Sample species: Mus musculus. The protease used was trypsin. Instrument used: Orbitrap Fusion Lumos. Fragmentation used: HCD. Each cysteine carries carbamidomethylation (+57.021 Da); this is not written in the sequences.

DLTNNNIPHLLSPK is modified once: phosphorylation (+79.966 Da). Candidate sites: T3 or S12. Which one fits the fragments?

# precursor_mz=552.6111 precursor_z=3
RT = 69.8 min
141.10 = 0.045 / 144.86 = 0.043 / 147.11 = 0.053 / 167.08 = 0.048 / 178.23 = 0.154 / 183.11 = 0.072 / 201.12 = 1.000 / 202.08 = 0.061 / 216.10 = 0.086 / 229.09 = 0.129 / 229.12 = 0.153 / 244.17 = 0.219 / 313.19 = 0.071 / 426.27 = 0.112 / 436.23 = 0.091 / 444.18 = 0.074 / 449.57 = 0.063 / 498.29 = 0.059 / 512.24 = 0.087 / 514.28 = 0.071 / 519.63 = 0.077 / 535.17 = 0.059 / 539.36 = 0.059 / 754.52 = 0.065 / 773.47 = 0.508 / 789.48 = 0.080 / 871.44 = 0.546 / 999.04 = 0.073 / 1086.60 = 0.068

Judged by y7++ at 436.23 and y7+ at 871.44, the fit is to S12 and not to T3. The modification lies on S12, hence DLTNNNIPHLLS(ph)PK.

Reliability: 99%
Fragment assignments:
y1+	147.11
y2+	244.17
y7+	871.44
y7++	436.23
b2+	229.12
y3-H3PO4+	313.19
y4-H3PO4+	426.27
y5-H3PO4+	539.36
y7-H3PO4+	773.47
a2+	201.12
int TN	216.10
int NN	229.09
int TNNN	444.18